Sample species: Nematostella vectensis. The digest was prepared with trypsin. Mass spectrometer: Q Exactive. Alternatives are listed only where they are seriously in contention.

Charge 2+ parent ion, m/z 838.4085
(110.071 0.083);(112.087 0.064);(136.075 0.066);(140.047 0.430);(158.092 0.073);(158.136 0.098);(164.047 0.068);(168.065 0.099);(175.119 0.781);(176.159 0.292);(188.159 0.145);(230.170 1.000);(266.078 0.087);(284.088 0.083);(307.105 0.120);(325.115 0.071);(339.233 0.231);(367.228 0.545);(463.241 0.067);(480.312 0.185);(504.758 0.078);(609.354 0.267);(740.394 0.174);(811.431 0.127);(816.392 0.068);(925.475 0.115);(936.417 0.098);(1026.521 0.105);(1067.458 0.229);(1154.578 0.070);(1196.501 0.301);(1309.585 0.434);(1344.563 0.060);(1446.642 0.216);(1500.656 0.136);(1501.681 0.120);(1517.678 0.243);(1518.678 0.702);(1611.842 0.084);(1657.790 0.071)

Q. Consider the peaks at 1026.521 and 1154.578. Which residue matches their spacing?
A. The spacing comes out at 128.057. That corresponds to glutamine (Q), residue mass 128.059.

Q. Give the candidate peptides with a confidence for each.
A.
* [TMT6plex]-HLEMANTQMTDR (high)

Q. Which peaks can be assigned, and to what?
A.
110.071	imm. H
112.087	imm. R-NH3
158.092	y1-NH3
175.119	y1
230.170	whole tag
339.233	a1
367.228	b1
463.241	b6++
480.312	b2
504.758	b7-H2O++
609.354	b3
740.394	b4
811.431	b5
925.475	b6
936.417	y8
1026.521	b7
1067.458	y9
1154.578	b8
1196.501	y10
1309.585	y11
1501.681	b11

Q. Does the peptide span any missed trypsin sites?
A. None.

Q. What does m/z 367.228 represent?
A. What appears at m/z 367.228 is b1, namely the first residue (H), charge 1+.

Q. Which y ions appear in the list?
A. y1, y8, y9, y10 and y11.